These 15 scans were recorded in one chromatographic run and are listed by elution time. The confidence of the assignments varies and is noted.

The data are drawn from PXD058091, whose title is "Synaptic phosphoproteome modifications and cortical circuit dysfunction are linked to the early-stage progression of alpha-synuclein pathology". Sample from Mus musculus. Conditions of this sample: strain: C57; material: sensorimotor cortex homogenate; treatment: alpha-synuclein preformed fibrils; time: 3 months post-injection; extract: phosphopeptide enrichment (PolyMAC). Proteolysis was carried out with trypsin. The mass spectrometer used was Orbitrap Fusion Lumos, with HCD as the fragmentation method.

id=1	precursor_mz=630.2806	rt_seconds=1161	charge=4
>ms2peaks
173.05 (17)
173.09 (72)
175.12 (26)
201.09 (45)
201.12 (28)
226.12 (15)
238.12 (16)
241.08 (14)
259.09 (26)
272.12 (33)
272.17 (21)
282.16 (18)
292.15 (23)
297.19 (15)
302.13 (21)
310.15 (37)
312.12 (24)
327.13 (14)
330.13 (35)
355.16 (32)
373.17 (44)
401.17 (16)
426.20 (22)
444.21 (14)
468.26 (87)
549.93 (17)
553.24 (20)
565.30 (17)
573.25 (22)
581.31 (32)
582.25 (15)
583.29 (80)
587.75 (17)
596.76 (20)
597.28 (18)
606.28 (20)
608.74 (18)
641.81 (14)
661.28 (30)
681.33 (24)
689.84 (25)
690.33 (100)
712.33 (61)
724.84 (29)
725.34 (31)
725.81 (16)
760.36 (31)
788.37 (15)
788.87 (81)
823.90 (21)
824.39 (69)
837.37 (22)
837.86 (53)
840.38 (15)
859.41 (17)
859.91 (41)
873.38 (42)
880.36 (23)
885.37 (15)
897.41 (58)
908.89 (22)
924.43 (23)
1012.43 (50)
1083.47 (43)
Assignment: GDVTAEEAAGAS(ph)PAKANGQEN(deam)GHVR at M+1, 0.75; alternatively none of these, 0.25
Labelled peaks:
  175.12 y1
  468.26 y4
  583.29 y5
  292.15 y5 2+
  712.33 y6
  238.12 y6 3+
  840.38 y7
  897.41 y8
  689.84 y13 2+
  837.37 y16 2+
  582.25 y17 3+
  173.05 b2
  272.12 b3
  373.17 b4
  444.21 b5
  573.25 b6
  597.28 y11-NH3 2+
  681.33 y13-NH3 2+
  788.37 y16-H3PO4 2+
  823.90 y17-H3PO4 2+
  859.41 y18-H3PO4 2+
  355.16 b4-H2O
  426.20 b5-H2O
  297.19 internal PAK
  302.13 internal TAE
  312.12 internal AEE-H2O
  330.13 internal AEE
  401.17 internal AEEA
  690.33 y13 2+ isotope
  788.87 y16-H3PO4 2+ isotope
  824.39 y17-H3PO4 2+ isotope
  859.91 y18-H3PO4 2+ isotope

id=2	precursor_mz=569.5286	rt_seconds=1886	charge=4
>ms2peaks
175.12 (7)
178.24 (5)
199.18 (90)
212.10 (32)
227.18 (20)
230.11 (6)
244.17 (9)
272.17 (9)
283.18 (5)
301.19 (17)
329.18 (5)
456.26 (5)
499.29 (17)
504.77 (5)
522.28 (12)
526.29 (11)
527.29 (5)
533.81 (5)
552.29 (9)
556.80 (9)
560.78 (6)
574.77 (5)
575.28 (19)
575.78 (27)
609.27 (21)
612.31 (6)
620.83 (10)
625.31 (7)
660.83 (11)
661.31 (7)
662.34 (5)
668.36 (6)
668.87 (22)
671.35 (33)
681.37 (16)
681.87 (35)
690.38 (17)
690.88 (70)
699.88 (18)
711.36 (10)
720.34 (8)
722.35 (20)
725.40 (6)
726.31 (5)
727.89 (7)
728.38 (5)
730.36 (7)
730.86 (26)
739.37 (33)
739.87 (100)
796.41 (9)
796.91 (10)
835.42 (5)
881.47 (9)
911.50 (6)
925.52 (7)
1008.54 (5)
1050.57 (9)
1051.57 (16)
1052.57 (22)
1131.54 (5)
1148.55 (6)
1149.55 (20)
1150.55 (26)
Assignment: VDHGAEIITQS(ph)PSRSSVASPR at M+1, 0.90
Share of listed intensity explained: 15%
Backbone bonds with an ion: 6 of 20
Labelled peaks:
  175.12 y1
  272.17 y2
  522.28 y10 2+
  720.34 y13 2+
  609.27 b6
  722.35 b7
  835.42 b8
  556.80 y11-H3PO4 2+
  620.83 y12-H3PO4 2+
  661.31 y12-NH3 2+
  671.35 y13-H3PO4 2+
  727.89 y14-H3PO4 2+

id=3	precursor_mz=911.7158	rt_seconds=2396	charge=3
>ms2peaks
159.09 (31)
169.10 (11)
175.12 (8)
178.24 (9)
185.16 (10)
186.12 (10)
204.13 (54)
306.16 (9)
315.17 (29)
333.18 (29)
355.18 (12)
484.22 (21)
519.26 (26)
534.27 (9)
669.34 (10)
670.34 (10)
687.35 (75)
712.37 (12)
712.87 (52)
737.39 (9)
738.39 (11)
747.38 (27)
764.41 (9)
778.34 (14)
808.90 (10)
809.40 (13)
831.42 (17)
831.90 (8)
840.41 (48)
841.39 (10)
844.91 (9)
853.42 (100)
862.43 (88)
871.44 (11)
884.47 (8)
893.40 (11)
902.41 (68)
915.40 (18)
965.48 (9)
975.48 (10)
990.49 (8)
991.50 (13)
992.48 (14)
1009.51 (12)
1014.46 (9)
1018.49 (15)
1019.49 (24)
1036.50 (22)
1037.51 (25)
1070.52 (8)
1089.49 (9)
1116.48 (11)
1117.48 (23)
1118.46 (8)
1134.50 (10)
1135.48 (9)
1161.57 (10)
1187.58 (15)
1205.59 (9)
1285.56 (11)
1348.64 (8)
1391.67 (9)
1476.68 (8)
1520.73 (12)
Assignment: VLAEN(deam)GHNS(ph)DC(cam)ASSPVVHEDVEMR, 0.55; alternatively VLAENGHNSDC(cam)ASS(ph)PVVHEDVEMR at M+1, 0.10; alternatively VLAENGHN(deam)S(ph)DC(cam)ASSPVVHEDVEMR, 0.05; alternatively none of these, 0.30
Labelled peaks (top candidate):
  175.12 y1
  306.16 y2
  534.27 y4
  778.34 y6
  915.40 y7
  1014.46 y8
  185.16 a2

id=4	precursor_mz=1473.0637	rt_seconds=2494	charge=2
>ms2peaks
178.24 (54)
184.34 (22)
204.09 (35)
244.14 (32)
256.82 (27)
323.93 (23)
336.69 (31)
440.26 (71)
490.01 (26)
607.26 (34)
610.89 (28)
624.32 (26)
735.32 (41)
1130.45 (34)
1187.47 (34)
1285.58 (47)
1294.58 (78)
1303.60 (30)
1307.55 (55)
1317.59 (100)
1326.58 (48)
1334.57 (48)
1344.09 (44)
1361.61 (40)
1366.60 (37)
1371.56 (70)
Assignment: S(ph)RTLS(ph)QSSESGT(ph)LPSGPPGHTM(ox)EVSC(cam), 0.15; alternatively S(ph)RTLS(ph)QS(ph)SESGTLPSGPPGHTM(ox)EVSC(cam), 0.10; alternatively S(ph)RTLS(ph)QSS(ph)ESGTLPSGPPGHTM(ox)EVSC(cam), 0.10; alternatively S(ph)RTLS(ph)QSSES(ph)GTLPSGPPGHTM(ox)EVSC(cam), 0.10; alternatively none of these, 0.55
Same sequence; the site is what is uncertain.
Labelled peaks (top candidate):
  1130.45 y10
  1187.47 y11
  1371.56 y13
  440.26 b4-H3PO4
  607.26 b5-H3PO4
  735.32 b6-H3PO4

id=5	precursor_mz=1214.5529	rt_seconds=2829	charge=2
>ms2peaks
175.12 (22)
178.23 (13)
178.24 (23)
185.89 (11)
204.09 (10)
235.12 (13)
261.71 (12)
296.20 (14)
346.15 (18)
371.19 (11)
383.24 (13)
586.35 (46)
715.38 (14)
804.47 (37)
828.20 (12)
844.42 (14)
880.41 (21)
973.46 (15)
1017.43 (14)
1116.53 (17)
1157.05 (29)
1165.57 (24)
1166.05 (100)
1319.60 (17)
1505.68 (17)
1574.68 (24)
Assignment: VTLAANGKS(ph)ADC(cam)SVEEEPWKR at M+1, 0.80; alternatively none of these, 0.20
Labelled peaks:
  175.12 y1
  586.35 y4
  715.38 y5
  844.42 y6
  973.46 y7
  1319.60 y10
  1505.68 y12
  1574.68 y13-H3PO4
  880.41 y15-H3PO4 2+
  296.20 b3-H2O

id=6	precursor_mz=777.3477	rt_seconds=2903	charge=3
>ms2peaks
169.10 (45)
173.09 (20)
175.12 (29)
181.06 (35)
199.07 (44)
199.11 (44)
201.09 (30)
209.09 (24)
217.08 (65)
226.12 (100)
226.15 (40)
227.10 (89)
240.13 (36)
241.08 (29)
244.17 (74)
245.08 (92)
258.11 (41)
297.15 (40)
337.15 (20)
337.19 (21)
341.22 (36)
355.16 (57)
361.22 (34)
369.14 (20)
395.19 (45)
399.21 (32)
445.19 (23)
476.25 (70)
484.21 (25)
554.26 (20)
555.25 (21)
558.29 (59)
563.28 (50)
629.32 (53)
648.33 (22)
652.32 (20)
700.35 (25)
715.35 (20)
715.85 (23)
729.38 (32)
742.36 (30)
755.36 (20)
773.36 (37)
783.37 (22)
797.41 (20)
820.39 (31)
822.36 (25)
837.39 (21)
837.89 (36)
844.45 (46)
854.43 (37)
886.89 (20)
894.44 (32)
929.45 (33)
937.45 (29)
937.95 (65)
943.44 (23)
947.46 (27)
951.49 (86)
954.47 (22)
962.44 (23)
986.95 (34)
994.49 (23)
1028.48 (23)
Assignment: DELSLEDSSRGES(ph)PVTADVSR at M+1, 0.80; alternatively DELSLEDSS(ph)RGESPVTADVSR at M+1, 0.10; alternatively DELSLEDS(ph)SRGESPVTADVSR at M+1, 0.10
Same sequence; the site is what is uncertain.
Labelled peaks (top candidate):
  175.12 y1
  361.22 y3
  476.25 y4
  648.33 y6
  844.45 y8
  245.08 b2
  445.19 b4
  729.38 y7-H2O
  715.35 y14-H3PO4 2+
  837.39 y16-H3PO4 2+
  937.45 y18-H3PO4 2+
  217.08 a2
  715.85 y14-H3PO4 2+ isotope
  837.89 y16-H3PO4 2+ isotope
  937.95 y18-H3PO4 2+ isotope

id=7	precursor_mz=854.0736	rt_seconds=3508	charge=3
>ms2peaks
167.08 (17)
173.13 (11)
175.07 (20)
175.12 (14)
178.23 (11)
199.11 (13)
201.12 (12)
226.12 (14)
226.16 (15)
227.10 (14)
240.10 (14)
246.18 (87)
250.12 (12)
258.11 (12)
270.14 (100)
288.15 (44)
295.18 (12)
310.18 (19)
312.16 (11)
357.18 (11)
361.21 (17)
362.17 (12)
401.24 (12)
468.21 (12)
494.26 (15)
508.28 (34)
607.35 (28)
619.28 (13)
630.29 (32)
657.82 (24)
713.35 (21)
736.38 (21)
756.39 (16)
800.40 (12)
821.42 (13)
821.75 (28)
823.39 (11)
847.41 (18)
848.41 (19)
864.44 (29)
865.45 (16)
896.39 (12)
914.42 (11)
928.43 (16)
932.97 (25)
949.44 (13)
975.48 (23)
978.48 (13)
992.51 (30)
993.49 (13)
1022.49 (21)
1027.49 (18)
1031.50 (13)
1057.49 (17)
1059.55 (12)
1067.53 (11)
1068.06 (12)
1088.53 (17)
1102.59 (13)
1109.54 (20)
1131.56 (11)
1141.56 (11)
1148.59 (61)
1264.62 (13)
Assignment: SSILES(ph)PKKC(cam)SN(deam)GVQQEVFDVK, 0.90
Precursor error: +2.4 ppm
Share of listed intensity explained: 56%
Backbone bonds with an ion: 11 of 21
Labelled peaks:
  246.18 y2
  361.21 y3
  508.28 y4
  607.35 y5
  736.38 y6
  864.44 y7
  992.51 y8
  1148.59 y10
  175.07 b2
  288.15 b3
  401.24 b4
  847.41 y7-NH3
  975.48 y8-NH3
  1131.56 y10-NH3
  1031.50 y18-H3PO4 2+
  270.14 b3-H2O
  657.82 b12-H3PO4 2+
  928.43 b17-H3PO4 2+
  821.42 parent-H3PO4 3+
  173.13 internal SI-CO
  201.12 internal SI
  226.16 internal PK
  240.10 internal QE-H2O
  258.11 internal QE
  357.18 internal QEV
  362.17 internal VFD
  821.75 parent-H3PO4 3+ isotope

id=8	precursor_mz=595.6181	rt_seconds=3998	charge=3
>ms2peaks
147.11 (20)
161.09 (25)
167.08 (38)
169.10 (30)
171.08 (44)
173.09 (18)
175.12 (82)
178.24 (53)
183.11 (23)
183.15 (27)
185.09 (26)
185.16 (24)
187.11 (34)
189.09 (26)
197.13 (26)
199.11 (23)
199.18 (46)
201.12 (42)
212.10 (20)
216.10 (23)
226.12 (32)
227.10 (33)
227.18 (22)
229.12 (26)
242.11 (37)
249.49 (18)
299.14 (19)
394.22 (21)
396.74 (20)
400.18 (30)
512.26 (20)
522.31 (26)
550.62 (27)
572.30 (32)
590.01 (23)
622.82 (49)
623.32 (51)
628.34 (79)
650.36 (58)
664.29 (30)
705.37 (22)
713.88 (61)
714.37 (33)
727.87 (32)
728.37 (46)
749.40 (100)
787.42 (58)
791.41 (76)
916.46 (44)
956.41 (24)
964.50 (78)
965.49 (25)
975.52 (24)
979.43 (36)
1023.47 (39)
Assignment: STAS(ph)LTNLEHQIYAR at M+1, 0.95
Share of listed intensity explained: 36%
Backbone bonds with an ion: 8 of 14
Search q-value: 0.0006
Labelled peaks:
  175.12 y1
  522.31 y4
  650.36 y5
  787.42 y6
  394.22 y6 2+
  916.46 y7
  572.30 y9 2+
  622.82 y10 2+
  189.09 b2
  713.88 y12-H3PO4 2+
  749.40 y13-H3PO4 2+
  171.08 b2-H2O
  242.11 b3-H2O
  161.09 a2
  623.32 y10 2+ isotope

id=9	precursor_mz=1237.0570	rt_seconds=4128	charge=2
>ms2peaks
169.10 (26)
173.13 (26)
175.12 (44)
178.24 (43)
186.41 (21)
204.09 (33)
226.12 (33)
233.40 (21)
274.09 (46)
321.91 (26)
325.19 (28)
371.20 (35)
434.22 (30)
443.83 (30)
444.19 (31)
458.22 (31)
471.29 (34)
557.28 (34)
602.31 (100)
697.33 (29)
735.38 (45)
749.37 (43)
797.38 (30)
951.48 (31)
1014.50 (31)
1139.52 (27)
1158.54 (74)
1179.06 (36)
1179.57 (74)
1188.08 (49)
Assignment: SIC(cam)TLQIT(ph)DTTGSHQFPAMQR at M+1, 0.30; alternatively S(ph)IC(cam)TLQITDTTGSHQFPAMQR at M+1, 0.15; alternatively SIC(cam)TLQITDT(ph)TGSHQFPAMQR at M+1, 0.15; alternatively SIC(cam)TLQITDTT(ph)GSHQFPAMQR at M+1, 0.15; alternatively none of these, 0.25
Same sequence; the site is what is uncertain.
Labelled peaks (top candidate):
  175.12 y1
  434.22 y3
  602.31 y5
  749.37 y6
  1014.50 y8
  1158.54 y10
  444.19 b4-H2O
  557.28 b5-H2O
  173.13 a2

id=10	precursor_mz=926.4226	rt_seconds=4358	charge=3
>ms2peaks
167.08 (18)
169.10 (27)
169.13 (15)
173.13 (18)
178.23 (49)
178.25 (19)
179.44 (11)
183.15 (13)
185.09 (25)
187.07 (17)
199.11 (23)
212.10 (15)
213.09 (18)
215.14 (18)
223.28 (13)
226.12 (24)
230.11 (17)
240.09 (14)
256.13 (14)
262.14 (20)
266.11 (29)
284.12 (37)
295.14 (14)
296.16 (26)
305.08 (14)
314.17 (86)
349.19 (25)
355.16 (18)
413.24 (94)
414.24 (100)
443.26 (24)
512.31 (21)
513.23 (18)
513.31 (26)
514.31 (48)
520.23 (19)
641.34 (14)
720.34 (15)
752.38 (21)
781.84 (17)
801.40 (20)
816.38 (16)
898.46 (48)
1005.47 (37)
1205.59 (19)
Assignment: TEATQGLDYVPS(ph)AGTISPTSSLEEDK at M+1, 0.15; alternatively TEATQGLDYVPSAGTIS(ph)PTSSLEEDK at M+1, 0.15; alternatively T(ph)EATQGLDYVPSAGTISPTSSLEEDK at M+1, 0.15; alternatively TEATQGLDYVPSAGT(ph)ISPTSSLEEDK at M+1, 0.10; alternatively none of these, 0.45
Same sequence; the site is what is uncertain.
Labelled peaks (top candidate):
  262.14 y2
  520.23 y4
  720.34 y6
  1005.47 y9
  1205.59 y11
  816.38 b8
  213.09 b2-H2O
  284.12 b3-H2O
  513.23 b5-H2O

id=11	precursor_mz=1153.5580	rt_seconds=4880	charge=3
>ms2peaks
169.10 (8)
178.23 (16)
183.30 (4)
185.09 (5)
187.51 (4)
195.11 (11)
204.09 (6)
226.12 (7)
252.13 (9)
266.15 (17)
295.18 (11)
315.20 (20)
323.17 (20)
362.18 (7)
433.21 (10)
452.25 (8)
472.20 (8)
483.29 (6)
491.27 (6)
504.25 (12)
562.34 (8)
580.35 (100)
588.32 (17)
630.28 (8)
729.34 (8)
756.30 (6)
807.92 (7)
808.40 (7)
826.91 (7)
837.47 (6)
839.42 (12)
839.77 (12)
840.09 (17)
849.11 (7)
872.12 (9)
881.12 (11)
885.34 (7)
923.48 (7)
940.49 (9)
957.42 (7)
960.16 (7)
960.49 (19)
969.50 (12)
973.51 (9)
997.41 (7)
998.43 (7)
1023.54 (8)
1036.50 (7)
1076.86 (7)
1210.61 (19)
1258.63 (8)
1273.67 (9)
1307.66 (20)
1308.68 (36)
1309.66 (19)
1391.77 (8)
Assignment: DVFAALGS(ph)PAPATGASGQASELAPSTADSAVPPAPAK at M+1, 0.40; alternatively DVFAALGSPAPATGASGQAS(ph)ELAPSTADSAVPPAPAK at M+1, 0.05; alternatively DVFAALGSPAPATGAS(ph)GQASELAPSTADSAVPPAPAK at M+1, 0.05; alternatively none of these, 0.50
Same sequence; the site is what is uncertain.
Labelled peaks (top candidate):
  315.20 y3
  483.29 y5
  580.35 y6
  837.47 y9
  1023.54 y11
  1308.68 y14
  433.21 b4
  504.25 b5
  266.15 internal PAP
  472.20 internal PSTAD

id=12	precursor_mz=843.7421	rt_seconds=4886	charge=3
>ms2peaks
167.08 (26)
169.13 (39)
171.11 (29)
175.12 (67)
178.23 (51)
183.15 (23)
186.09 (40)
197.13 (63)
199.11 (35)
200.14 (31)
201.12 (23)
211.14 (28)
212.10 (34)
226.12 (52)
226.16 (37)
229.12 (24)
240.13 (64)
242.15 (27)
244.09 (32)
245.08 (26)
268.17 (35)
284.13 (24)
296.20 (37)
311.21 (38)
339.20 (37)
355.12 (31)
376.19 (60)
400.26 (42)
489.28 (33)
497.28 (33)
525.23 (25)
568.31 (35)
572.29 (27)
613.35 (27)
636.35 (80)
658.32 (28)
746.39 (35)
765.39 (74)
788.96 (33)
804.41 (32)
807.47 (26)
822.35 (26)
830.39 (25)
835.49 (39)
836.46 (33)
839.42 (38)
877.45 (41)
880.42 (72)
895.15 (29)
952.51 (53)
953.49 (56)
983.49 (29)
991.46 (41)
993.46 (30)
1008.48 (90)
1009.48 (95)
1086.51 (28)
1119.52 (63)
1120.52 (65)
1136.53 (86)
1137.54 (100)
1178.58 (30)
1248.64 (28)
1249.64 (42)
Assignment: GLS(ph)VEKQDLQTLQQDEFLNSR at M+1, 0.95
Share of listed intensity explained: 43%
Backbone bonds with an ion: 9 of 20
Labelled peaks:
  175.12 y1
  376.19 y3
  489.28 y4
  636.35 y5
  765.39 y6
  880.42 y7
  1008.48 y8
  1136.53 y9
  171.11 b2
  991.46 y8-NH3
  1119.52 y9-NH3
  240.13 b3-H3PO4
  339.20 b4-H3PO4
  839.42 b8-H3PO4
  952.51 b9-H3PO4
  1009.48 y8 isotope
  1120.52 y9-NH3 isotope
  1137.54 y9 isotope

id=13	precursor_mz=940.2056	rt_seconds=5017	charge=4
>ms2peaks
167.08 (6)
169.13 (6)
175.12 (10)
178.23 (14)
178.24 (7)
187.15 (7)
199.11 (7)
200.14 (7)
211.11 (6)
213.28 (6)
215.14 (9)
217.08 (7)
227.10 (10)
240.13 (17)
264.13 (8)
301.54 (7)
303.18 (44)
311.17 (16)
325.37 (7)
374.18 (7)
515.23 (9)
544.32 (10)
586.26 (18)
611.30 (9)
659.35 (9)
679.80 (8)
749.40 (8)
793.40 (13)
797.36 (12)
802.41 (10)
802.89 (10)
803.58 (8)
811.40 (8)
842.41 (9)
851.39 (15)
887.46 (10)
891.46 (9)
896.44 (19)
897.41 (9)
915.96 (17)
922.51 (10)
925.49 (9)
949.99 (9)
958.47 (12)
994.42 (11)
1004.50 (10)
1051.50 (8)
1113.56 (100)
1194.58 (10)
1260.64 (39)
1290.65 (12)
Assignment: DRSSS(ph)APNVHINTIEPVNIDEKFPEVELQDQR at M+1, 0.35; alternatively DRSS(ph)SAPNVHINTIEPVNIDEKFPEVELQDQR at M+1, 0.30; alternatively DRS(ph)SSAPNVHINTIEPVNIDEKFPEVELQDQR at M+1, 0.25
Same sequence; the site is what is uncertain.
Labelled peaks (top candidate):
  175.12 y1
  303.18 y2
  659.35 y5
  887.46 y7
  1113.56 y9
  1260.64 y10
  994.42 b9
  679.80 b12 2+
  851.39 b15 2+
  515.23 b5-H3PO4
  586.26 b6-H3PO4
  797.36 b8-H3PO4
  896.44 b9-H3PO4
  802.41 b15-H3PO4 2+
  187.15 internal TI-CO
  199.11 internal EP-CO
  215.14 internal TI
  227.10 internal EP
  311.17 internal PNV

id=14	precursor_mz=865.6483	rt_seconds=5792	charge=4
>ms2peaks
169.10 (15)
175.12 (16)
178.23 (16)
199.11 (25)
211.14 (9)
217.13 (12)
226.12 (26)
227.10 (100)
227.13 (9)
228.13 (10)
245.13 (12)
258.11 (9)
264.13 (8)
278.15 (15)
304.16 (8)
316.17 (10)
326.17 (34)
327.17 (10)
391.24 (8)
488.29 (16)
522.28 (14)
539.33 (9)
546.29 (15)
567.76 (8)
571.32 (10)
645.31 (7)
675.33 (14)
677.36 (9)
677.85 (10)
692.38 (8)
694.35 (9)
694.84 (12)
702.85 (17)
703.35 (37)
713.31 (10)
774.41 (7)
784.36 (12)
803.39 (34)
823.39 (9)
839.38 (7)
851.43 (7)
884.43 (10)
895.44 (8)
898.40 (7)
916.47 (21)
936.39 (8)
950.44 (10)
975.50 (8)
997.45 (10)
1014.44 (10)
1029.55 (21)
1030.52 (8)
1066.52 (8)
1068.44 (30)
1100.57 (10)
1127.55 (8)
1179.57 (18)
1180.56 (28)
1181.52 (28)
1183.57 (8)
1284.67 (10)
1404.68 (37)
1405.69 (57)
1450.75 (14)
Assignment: SGHLGSGEGGN(deam)GGLPFAAC(cam)SPPS(ph)PSALIQELEER, 0.90
Precursor error: +5.5 ppm
Share of listed intensity explained: 28%
Backbone bonds with an ion: 12 of 33
Labelled peaks:
  175.12 y1
  304.16 y2
  546.29 y4
  675.33 y5
  803.39 y6
  916.47 y7
  1029.55 y8
  1284.67 y11
  823.39 y14 2+
  1068.44 b13
  1181.52 b14
  784.36 b18 2+
  677.36 y12-H3PO4 2+
  1450.75 y13-H3PO4
  774.41 y14-H3PO4 2+
  228.13 internal GGL
  316.17 internal PFA
  677.85 y12-H3PO4 2+ isotope

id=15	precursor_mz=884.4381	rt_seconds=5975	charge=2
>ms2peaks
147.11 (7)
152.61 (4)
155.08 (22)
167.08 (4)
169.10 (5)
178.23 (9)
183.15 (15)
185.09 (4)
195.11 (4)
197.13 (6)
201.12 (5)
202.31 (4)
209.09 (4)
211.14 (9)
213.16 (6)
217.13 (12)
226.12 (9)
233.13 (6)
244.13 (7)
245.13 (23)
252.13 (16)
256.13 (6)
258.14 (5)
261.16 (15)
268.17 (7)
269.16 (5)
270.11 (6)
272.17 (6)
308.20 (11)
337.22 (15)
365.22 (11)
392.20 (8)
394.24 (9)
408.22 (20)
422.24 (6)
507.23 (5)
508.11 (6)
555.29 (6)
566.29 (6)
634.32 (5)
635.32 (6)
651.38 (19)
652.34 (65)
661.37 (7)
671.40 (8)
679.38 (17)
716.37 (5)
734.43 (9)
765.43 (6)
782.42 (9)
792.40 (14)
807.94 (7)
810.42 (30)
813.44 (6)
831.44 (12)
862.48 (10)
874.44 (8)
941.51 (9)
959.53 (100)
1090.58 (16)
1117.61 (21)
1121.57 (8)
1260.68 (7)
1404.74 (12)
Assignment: GPLGS(ph)GLM(ox)PPLPFFNK, 0.95
Precursor error: +8.5 ppm
Share of listed intensity explained: 39%
Backbone bonds with an ion: 10 of 15
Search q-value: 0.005
Labelled peaks:
  147.11 y1
  261.16 y2
  408.22 y3
  555.29 y4
  652.34 y5
  765.43 y6
  862.48 y7
  959.53 y8
  155.08 b2
  268.17 b3
  244.13 y2-NH3
  635.32 y5-NH3
  308.20 internal PPL
  392.20 internal PFF